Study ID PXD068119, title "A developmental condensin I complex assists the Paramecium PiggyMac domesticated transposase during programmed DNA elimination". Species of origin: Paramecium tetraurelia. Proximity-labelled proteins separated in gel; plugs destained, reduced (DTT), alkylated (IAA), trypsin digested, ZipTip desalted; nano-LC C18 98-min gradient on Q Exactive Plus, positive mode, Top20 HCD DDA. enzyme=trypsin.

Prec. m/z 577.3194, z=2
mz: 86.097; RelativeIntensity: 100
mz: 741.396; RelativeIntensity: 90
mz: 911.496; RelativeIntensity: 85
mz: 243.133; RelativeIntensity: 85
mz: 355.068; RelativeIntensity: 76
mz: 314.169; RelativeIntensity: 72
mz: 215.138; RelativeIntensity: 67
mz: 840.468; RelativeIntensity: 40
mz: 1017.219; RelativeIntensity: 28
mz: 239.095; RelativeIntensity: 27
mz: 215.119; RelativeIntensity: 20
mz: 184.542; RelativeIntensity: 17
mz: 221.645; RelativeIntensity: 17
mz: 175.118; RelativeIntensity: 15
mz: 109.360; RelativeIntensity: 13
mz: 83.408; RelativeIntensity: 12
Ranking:
- LEAVNQLNPR, 90%
Modified residues: none; Explained intensity: 73%; Bond coverage: 4 of 9; Measured neutral mass: 1152.624 Da; Residues whose order the peaks leave open: L1-E2, N5-P9
Annotated peaks: 86.097 is imm L/I, 175.118 is y1, 215.138 is a2, 243.133 is b2, 314.169 is b3, 741.396 is y6, 840.468 is y7, 911.496 is y8